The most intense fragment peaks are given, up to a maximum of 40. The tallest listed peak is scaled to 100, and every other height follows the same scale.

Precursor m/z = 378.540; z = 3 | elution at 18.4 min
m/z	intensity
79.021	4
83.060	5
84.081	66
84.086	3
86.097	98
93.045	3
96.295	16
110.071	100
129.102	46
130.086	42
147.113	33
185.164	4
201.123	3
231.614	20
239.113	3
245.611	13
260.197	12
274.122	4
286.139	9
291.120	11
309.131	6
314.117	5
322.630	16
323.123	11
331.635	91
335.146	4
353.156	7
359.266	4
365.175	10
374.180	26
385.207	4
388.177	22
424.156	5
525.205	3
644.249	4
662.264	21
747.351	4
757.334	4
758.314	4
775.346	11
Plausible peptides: {"HTNHGDIVIK": "almost certain, 99%"}
Mods: none; Elemental formula: C49H80N16O15; From protein: Peptidyl-prolyl cis-trans isomerase B (ppiB, P23869); Taxon: Escherichia coli; Neutral mass: 1132.598 Da; Peptide ends: one end was not made by the enzyme; Order not shown by the fragments: H1-T2
Fragment matches: Imm-K-NH3 = 84.08 | Imm-L/I = 86.10 | Imm-H = 110.07 | y1-H2O = 129.10 | y1-NH3 = 130.09 | y1 = 147.11 | b2 = 239.11 | b4²⁺ = 245.61 | y2 = 260.20 | b5²⁺ = 274.12 | int. GDI = 286.14 | int. NHG = 309.13 | b6-H2O²⁺ = 322.63 | b6-NH3²⁺ = 323.12 | b6²⁺ = 331.64 | b3-H2O = 335.15 | b3 = 353.16 | y3 = 359.27 | int. GDIV = 385.21 | b7²⁺ = 388.18 | int. NHGD = 424.16 | b6-H2O = 644.25 | b6 = 662.26 | a7 = 747.35 | b7-H2O = 757.33 | b7-NH3 = 758.31 | b7 = 775.35

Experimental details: The sample was sourced from Escherichia coli. The digesting enzyme was trypsin. MS/MS on Q Exactive, fragmentation by HCD.